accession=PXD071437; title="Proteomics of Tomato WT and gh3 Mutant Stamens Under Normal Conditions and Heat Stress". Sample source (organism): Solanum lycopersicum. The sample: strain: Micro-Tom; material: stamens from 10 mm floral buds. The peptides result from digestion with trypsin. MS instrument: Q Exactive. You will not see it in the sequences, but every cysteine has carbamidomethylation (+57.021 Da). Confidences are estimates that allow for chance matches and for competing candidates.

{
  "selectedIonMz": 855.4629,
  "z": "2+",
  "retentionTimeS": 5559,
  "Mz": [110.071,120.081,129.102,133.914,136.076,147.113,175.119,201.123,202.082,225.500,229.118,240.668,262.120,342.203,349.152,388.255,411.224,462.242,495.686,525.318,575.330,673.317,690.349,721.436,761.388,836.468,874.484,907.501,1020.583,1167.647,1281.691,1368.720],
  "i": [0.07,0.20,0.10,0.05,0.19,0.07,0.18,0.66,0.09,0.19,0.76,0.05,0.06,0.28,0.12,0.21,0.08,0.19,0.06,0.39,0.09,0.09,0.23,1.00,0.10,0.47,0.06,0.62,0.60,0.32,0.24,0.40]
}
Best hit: DLISNFLADPVHGAIK
Confidence: high
Calculated monoisotopic mass: 1708.9148 Da
Precursor mass error: -2.1 ppm
Share of listed intensity explained: 90%
Backbone bonds with an ion: 11 of 15
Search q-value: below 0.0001
Protein: Ketol-acid reductoisomerase, chloroplastic (A0A3Q7HC76)
Order not shown by the fragments: D1-L2, P10-V11, G13-I15
Fragment ions: imm H = 110.07; imm F = 120.08; y1-18 = 129.10; y1 = 147.11; a2 = 201.12; internal SN = 202.08; b2 = 229.12; internal NF = 262.12; b3 = 342.20; internal SNF = 349.15; y4 = 388.26; b4-18 = 411.22; internal PVHGA = 462.24; y5 = 525.32; y11-18^2+ = 575.33; b6-17 = 673.32; b6 = 690.35; y7 = 721.44; y8 = 836.47; b8 = 874.48; y9 = 907.50; y10 = 1020.58; y11 = 1167.65; y12 = 1281.69; y13 = 1368.72